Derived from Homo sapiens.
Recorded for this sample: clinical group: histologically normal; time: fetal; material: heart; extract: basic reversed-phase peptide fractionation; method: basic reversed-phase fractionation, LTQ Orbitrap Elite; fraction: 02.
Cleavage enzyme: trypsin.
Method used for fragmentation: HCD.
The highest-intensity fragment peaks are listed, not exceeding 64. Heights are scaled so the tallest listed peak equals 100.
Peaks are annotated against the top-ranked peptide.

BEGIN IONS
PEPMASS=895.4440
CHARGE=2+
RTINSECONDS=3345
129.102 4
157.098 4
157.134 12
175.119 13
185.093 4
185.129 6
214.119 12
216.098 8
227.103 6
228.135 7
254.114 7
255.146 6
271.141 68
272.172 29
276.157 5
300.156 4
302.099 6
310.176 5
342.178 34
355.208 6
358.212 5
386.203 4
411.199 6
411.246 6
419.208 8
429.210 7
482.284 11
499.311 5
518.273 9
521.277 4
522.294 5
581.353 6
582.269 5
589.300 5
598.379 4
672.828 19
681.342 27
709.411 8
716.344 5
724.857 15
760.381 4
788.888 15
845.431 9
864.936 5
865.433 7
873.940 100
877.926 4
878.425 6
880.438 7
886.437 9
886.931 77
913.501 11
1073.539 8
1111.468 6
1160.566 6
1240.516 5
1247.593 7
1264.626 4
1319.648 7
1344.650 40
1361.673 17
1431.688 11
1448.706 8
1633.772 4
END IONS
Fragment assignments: y1 = 175.119 | y2 = 272.172 | y4 = 499.311 | y5 = 598.379 | y10²⁺ = 589.300 | y11 = 1264.626 | y12 = 1361.673 | y12²⁺ = 681.342 | y13 = 1448.706 | y13²⁺ = 724.857 | y14²⁺ = 760.381 | y15²⁺ = 788.888 | y16²⁺ = 845.431 | b2 = 214.119 | b3 = 271.141 | b4 = 342.178 | b5 = 429.210 | y2-NH3 = 255.146 | y3-NH3 = 411.246 | y4-NH3 = 482.284 | y5-NH3 = 581.353 | y6-NH3 = 709.411 | y8-NH3 = 913.501 | y9-NH3 = 1073.539 | y10-NH3 = 1160.566 | y11-NH3 = 1247.593 | y12-NH3 = 1344.650 | y12-NH3²⁺ = 672.828 | y13-NH3 = 1431.688 | y13-NH3²⁺ = 716.344 | b5-H2O = 411.199 | p-H2O²⁺ = 886.437 | p-NH3²⁺ = 886.931 | SP-CO internal = 157.098 | SP internal = 185.093 | GAS internal = 216.098 | QV internal = 228.135
Rank 1: [Carbamyl]-GLGASPSSC[Carbamidomethyl]GFQVARPR
Chance of being right: 99%
Theoretical neutral mass: 1788.8690 Da; Explained intensity: 68%; Bond coverage: 11 of 16; From protein: Synaptopodin 2-like protein (SYNPO2L, Q9H987); Measured neutral mass: 1788.873 Da; Order not fixed by the main ion series: S8-Q12, A14-R15